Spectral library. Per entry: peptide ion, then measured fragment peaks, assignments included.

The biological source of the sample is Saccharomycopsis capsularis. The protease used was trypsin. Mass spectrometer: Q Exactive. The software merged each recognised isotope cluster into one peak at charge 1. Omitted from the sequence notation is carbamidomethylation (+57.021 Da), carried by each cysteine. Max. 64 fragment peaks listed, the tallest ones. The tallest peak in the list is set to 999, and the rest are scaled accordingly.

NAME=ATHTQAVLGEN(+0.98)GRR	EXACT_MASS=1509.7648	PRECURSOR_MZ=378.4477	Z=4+
m/e	int	label
102.055	52	immonium E
110.071	279	immonium H
112.087	76	immonium R-NH3
120.081	168
128.070	93
129.102	119
130.086	71	y3 3+
136.076	286
143.118	92	internal AV-CO
144.065	45
147.043	26
147.112	106
162.075	27
171.112	87	internal AV
175.119	311	y1
185.163	45
186.111	24	y3-NH3 2+
187.071	42	internal GE
194.624	720	y3 2+
197.103	26
214.615	25
221.103	47	internal TH-H2O
229.135	75
232.140	67
239.114	174	internal TH
243.626	140	y4-NH3 2+
256.135	41
274.635	28
283.138	133
291.652	67
310.149	57	b3
327.648	26
329.157	39	internal N(+0.98)GR
330.902	24
332.672	56
341.186	53
371.213	60	y3-NH3
388.240	85	y3
392.202	27
393.192	66
411.197	26	b4
443.236	36
451.245	62	y8 2+
468.225	36
485.255	74	y4-H2O
486.240	77	y4-NH3
503.267	648	y4
521.247	65	b5-H2O
535.285	30
539.254	94	b5
582.296	41	a6
592.276	206	b6-H2O
601.809	26
610.294	194	b6
641.332	31
646.310	26
671.323	34	y6-H2O
672.298	60	y6-NH3
689.330	645	y6
754.521	96
802.415	999	y7
1230.365	27
1312.298	24
1343.226	26
How sure: 0.99